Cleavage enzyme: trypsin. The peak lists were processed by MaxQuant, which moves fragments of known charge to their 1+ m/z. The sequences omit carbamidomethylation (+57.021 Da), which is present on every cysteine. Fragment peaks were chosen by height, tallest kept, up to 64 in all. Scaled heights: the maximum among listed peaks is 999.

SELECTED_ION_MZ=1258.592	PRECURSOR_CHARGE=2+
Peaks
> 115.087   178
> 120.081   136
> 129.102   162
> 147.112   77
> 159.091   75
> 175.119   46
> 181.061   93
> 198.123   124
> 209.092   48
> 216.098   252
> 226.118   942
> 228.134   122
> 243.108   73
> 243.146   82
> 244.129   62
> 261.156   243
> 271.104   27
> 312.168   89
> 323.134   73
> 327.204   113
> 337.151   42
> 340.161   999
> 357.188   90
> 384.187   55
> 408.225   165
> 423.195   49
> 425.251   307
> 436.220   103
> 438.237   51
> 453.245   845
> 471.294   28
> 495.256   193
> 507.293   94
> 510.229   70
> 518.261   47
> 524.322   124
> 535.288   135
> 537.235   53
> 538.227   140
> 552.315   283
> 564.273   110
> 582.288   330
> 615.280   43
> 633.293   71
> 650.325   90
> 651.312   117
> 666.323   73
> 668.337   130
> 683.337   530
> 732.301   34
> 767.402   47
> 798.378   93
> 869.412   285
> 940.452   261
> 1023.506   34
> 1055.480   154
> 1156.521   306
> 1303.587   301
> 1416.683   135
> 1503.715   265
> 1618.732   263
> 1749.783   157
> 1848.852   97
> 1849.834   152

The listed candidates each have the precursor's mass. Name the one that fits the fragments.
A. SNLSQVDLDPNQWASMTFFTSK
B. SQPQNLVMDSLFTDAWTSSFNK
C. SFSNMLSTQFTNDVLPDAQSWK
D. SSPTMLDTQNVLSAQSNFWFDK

B; SQPQNLVMDSLFTDAWTSSFNK.

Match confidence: almost certain, 99%
Interpreted peaks:
m/z 120.081: Imm-F
m/z 129.102: y1-H2O
m/z 147.112: y1
m/z 159.091: Imm-W
m/z 198.123: int(QP-CO)
m/z 216.098: b2
m/z 226.118: int(QP)
m/z 228.134: int(NL)
m/z 243.108: int(QN)
m/z 243.146: y2-H2O
m/z 244.129: y2-NH3
m/z 261.156: y2
m/z 327.204: int(NLV)
m/z 340.161: int(PQN)
m/z 408.225: y3
m/z 423.195: b4-H2O
m/z 453.245: int(PQNL)
m/z 495.256: y4
m/z 537.235: b5-H2O
m/z 538.227: b5-NH3
m/z 552.315: int(PQNLV)
m/z 564.273: y5-H2O
m/z 582.288: y5
m/z 650.325: b6-H2O
m/z 651.312: b6-NH3
m/z 668.337: b6
m/z 683.337: y6
m/z 767.402: b7
m/z 869.412: y7
m/z 940.452: y8
m/z 1055.480: y9
m/z 1156.521: y10
m/z 1303.587: y11
m/z 1416.683: y12
m/z 1503.715: y13
m/z 1618.732: y14
m/z 1749.783: y15
m/z 1848.852: y16